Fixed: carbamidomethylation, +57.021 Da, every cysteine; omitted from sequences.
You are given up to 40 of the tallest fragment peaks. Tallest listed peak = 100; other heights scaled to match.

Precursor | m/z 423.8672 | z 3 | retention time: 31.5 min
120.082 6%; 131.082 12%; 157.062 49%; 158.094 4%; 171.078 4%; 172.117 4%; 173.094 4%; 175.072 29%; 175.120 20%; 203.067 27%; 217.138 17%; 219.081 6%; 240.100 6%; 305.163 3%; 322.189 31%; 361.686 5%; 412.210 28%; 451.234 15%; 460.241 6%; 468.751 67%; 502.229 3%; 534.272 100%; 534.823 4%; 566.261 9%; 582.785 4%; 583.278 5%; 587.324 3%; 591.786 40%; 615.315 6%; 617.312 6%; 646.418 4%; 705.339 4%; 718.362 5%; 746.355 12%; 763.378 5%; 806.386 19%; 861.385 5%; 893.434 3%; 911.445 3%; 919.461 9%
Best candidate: SDMLTRDEFR
Posterior probability: 0.99
Mods: none
Theoretical neutral mass: 1268.5819 Da
Precursor error: -1.7 ppm
Share of listed intensity explained: 73%
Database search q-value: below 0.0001
From protein: Uncharacterized protein LOC113501504 isoform X1 (LOC113501504, A0A7E5WE84)
Location: 114-123
Organism: Trichoplusia ni
Peaks accounted for: 120.082 [imm. F], 158.094 [y(1)-NH3], 175.072 [a(2)], 175.120 [y(1)], 203.067 [b(2)], 305.163 [y(2)-NH3], 322.189 [y(2)], 361.686 [y(5)++], 412.210 [y(6)++], 451.234 [y(3)], 460.241 [y(7)-NH3++], 468.751 [y(7)++], 502.229 [int. TRDE], 534.272 [y(8)++], 566.261 [y(4)], 582.785 [y(9)-H2O++], 583.278 [y(9)-NH3++], 591.786 [y(9)++], 705.339 [y(5)-NH3], 806.386 [y(6)-NH3], 919.461 [y(7)-NH3]

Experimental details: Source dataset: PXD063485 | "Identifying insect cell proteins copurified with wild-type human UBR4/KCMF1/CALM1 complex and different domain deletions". Sampled organism(s): Trichoplusia ni. Recorded for this sample: strain: High Five cells; material: purified recombinant human UBR4/KCMF1/CALM1 complex with copurified insect proteins; extract: HisTrap affinity and size-exclusion purification. Enzyme: trypsin. Mass spectrometer: Orbitrap Exploris 480. Fragmentation method: HCD.